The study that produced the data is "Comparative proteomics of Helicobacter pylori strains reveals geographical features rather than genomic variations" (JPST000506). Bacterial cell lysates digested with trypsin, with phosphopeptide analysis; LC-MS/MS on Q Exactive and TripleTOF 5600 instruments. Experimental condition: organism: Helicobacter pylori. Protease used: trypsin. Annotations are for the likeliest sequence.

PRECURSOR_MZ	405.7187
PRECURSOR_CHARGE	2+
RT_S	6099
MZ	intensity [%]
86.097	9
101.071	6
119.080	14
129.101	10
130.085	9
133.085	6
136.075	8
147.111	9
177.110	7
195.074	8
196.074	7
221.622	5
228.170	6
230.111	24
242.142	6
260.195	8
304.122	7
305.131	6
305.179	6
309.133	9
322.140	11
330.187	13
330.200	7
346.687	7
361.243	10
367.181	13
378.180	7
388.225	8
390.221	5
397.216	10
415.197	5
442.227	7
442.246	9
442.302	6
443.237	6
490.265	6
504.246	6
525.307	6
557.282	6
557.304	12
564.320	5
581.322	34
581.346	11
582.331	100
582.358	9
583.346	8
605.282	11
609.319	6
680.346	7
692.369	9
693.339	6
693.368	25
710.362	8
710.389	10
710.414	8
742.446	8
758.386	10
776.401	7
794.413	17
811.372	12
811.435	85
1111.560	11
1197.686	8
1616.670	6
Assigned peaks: y1 +K (147.111) | y2 +I (260.195) | y3 +T (361.243) | y5 +GY (581.322) | b2 +TQ (230.111) | y1-H2O (129.101) | y1-NH3 (130.085) | imm. L/I (86.097) | imm. Q (101.071) | imm. Y (136.075)
Peptide: TQGYTIK [90%]
Formula: C36H59N9O12
Calculated mass: 809.4283 Da
Error: -6.7 ppm
Backbone bonds with an ion: 4 of 6
Measured neutral mass: 809.423 Da